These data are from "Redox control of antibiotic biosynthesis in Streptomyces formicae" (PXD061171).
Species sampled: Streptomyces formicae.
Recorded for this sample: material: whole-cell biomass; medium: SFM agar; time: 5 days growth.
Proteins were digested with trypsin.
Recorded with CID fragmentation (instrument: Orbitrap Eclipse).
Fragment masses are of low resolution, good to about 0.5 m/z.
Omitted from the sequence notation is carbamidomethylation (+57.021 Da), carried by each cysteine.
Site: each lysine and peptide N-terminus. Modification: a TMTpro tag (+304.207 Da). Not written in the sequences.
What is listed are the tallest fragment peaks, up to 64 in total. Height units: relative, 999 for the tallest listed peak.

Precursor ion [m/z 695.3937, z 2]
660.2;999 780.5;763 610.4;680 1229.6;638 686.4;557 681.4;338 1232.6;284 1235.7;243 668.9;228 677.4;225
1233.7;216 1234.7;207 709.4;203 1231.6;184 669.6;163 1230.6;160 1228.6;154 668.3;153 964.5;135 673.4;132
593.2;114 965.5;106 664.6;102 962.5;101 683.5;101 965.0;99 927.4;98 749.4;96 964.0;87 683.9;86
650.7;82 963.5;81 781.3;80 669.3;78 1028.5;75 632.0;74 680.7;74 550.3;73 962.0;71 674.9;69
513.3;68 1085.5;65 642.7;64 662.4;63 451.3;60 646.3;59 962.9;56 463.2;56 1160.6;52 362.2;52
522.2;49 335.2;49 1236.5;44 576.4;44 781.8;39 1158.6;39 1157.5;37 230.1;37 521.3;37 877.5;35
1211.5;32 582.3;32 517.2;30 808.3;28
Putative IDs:
- GTFVAPPPSGR	0.99
Monoisotopic mass: 1388.7737 Da | Share of listed intensity explained: 33% | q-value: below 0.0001 | From protein: Putative transcriptional regulator of N-Acetylglucosamine utilization, GntR family (KY5_0695c, A0A291Q2G1) | Location: 71-81 | Observed mass: 1388.773 Da | Residues whose order the peaks leave open: A5-P6, P7-S9, G10-R11
Peaks accounted for: {"y8": 780.5, "b3 or y6": 610.4, "precursor-H2O^2": 686.4, "y7": 681.4, "b4": 709.4, "y6-NH3 or b3-NH3": 593.2, "y9": 927.4, "y8 iso1": 781.3, "y10": 1028.5, "y5": 513.3, "b2": 463.2, "b1": 362.2, "b9": 1158.6, "b6": 877.5, "a3": 582.3}